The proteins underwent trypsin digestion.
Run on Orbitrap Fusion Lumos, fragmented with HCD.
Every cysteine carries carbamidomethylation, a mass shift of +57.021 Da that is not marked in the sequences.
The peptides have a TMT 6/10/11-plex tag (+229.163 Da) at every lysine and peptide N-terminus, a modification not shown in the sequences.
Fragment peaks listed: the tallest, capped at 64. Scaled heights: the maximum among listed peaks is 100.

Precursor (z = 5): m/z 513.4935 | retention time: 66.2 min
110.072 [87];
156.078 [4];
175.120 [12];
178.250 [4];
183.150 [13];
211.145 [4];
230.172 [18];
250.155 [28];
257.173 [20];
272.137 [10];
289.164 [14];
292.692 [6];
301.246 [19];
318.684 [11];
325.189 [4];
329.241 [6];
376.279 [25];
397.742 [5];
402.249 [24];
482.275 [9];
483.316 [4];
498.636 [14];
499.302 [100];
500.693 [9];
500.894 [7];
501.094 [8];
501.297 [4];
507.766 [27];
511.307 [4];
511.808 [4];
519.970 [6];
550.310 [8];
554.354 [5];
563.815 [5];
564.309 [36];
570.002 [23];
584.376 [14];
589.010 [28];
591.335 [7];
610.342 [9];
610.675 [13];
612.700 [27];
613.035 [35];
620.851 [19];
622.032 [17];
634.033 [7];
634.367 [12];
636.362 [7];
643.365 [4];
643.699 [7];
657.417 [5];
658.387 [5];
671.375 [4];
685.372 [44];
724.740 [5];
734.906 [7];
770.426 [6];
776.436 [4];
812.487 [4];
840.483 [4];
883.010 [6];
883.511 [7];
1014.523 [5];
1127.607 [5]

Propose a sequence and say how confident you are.
VM[Oxidation]AAVRPDKDVDGVHPINR, almost certain

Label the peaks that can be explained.
- 110.072: imm. H
- 175.120: y1
- 183.150: int(PI-CO)
- 211.145: int(PI)
- 230.172: cleaved tag
- 250.155: y4++
- 272.137: y2-NH3
- 289.164: y2
- 301.246: a1
- 318.684: y5++
- 325.189: int(PIN)
- 329.241: b1
- 402.249: y3
- 482.275: y4-NH3
- 483.316: b3-CH4SO
- 499.302: y4
- 500.693: p-CH4SO^5
- 500.894: p-CH4SO^5 iso1
- 501.094: p-CH4SO^5 iso2
- 501.297: p-CH4SO^5 iso3
- 519.970: b10+++
- 554.354: b4-CH4SO
- 564.309: y13+++
- 591.335: b12+++
- 610.342: b13+++
- 610.675: b13+++ iso1
- 636.362: y5
- 643.365: b14+++
- 643.699: b14+++ iso1
- 685.372: int(PDKD)

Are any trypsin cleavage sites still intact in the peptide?
1: after K9.

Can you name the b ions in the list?
b1, b10, b12, b13 and b14.

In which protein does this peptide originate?
Bifunctional protein FolD 2 (folD2, Q24UZ7), residues 108 to 126.

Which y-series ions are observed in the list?
y1, y2, y3, y4, y5 and y13.